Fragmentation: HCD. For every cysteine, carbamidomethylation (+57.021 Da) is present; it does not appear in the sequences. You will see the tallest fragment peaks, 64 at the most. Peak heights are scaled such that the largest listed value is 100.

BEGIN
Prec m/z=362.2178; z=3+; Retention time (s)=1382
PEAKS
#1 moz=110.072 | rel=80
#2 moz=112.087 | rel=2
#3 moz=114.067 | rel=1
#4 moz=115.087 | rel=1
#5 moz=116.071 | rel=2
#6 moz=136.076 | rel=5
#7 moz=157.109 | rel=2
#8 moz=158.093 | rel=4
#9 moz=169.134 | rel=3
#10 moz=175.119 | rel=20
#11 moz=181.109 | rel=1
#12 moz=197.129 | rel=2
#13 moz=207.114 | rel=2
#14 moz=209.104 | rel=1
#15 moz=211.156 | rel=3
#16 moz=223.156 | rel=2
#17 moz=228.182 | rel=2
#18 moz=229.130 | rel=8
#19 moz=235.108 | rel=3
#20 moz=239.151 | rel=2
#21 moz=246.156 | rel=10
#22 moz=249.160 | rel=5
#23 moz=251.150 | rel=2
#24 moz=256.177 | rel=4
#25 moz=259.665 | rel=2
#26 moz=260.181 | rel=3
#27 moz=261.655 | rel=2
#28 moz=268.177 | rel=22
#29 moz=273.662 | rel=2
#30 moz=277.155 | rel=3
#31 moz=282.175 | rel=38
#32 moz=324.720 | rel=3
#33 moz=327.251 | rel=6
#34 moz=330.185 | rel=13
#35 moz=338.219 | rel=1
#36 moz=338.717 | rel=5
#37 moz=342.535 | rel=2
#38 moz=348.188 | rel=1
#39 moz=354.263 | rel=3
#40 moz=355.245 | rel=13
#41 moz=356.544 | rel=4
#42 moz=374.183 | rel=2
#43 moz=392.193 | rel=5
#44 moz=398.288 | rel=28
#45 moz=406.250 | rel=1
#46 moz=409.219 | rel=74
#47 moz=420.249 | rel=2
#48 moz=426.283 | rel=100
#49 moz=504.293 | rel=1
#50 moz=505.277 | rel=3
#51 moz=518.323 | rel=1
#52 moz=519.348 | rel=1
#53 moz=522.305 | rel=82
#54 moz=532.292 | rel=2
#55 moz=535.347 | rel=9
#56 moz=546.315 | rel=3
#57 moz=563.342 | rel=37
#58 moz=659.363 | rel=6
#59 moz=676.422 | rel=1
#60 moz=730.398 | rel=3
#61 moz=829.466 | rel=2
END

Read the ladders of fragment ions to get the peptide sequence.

Neutral mass 1083.632 Da (precursor m/z 362.2178, 3+).

y ladder (C-terminus first), start = water + proton (19.018):
y1 175.119: +156.101 = R
y2 246.156: +71.037 = A
y3 409.219: +163.063 = Y
y4 522.305: +113.086 = L/I
y5 659.363: +137.058 = H
y6 730.398: +71.035 = A
y7 829.466: +99.068 = V
Gap between the last y ion and the whole peptide (MH+): 255.17 = a gap, perhaps R + V

b series, N-terminal residue first, counted from a proton (1.007):
b2 256.177: +255.170 = a gap, perhaps R + V
b3 355.245: +99.068 = V
b4 426.283: +71.038 = A
b5 563.342: +137.059 = H
b6 676.422: +113.080 = L/I
The whole peptide (MH+ - H2O) lies 390.21 above the last b ion, matching a gap (residues unknown)

These steps get as far as (255.170 Da)VAHLYAR, leaving the gaps open. Mass does not tell L from I, so L stands for either.

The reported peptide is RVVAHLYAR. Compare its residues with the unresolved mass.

- RV: calculated 255.170, observed 255.170
Its calculated mass is 1083.630 Da, and the precursor gives 1083.632.

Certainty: secure
Peaks accounted for: y1+ at 175.119; y2+ at 246.156; y3+ at 409.219; y4+ at 522.305; y4++ at 261.655; y5+ at 659.363; y5++ at 330.185; y6+ at 730.398; y7+ at 829.466; b2+ at 256.177; b3+ at 355.245; b4+ at 426.283; b5+ at 563.342; b5++ at 282.175; b6+ at 676.422; b6++ at 338.717; b7++ at 420.249; y1-H2O+ at 157.109; y1-NH3+ at 158.093; y2-NH3+ at 229.130; y3-NH3+ at 392.193; y4-H2O+ at 504.293; y4-NH3+ at 505.277; b2-NH3+ at 239.151; b3-NH3+ at 338.219; b5-NH3+ at 546.315; b5-NH3++ at 273.662; a2+ at 228.182; a3+ at 327.251; a4+ at 398.288; a5+ at 535.347; precursor-NH3+++ at 356.544; internal-AH-CO at 181.109; internal-YA-CO at 207.114; internal-AH at 209.104; internal-HL-CO at 223.156; internal-YA at 235.108; internal-LY-CO at 249.160; internal-HL at 251.150; internal-LY at 277.155; imm. H at 110.072; imm. R-NH3 at 112.087; imm. Y at 136.076